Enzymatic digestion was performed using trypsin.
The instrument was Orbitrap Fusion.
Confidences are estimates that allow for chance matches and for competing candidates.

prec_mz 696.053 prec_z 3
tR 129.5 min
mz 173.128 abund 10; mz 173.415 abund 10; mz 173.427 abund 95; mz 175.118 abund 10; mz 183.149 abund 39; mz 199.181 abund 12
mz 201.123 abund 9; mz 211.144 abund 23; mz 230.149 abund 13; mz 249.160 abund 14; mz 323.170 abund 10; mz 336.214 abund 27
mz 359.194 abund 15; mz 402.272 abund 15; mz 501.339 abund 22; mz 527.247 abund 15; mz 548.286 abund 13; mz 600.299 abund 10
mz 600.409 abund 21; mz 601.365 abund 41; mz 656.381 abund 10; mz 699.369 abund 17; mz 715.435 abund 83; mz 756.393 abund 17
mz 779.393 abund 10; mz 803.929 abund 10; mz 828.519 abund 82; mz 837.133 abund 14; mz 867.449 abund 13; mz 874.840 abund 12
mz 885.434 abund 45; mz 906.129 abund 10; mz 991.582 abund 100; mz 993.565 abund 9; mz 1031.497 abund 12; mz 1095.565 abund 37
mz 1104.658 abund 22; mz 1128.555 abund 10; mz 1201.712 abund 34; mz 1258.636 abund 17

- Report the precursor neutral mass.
  2085.137 Da. Working: subtract the proton mass 1.00728 from the m/z, then multiply by 3.

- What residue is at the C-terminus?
  Lysine, K.

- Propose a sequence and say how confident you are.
  TKEPGSVGEPLYLDVVAALK [99%]

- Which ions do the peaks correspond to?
  * 183.149 = int. PL-CO
* 211.144 = int. PL
* 230.149 = b(2)+
* 359.194 = b(3)+
* 402.272 = y(4)+
* 501.339 = y(5)+
* 527.247 = int. PGSVGE
* 548.286 = b(11)++
* 600.299 = b(6)+
* 600.409 = y(6)+
* 601.365 = y(11)++
* 699.369 = b(7)+
* 715.435 = y(7)+
* 756.393 = b(8)+
* 828.519 = y(8)+
* 885.434 = b(9)+
* 991.582 = y(9)+
* 1095.565 = b(11)+
* 1104.658 = y(10)+
* 1201.712 = y(11)+
* 1258.636 = b(12)+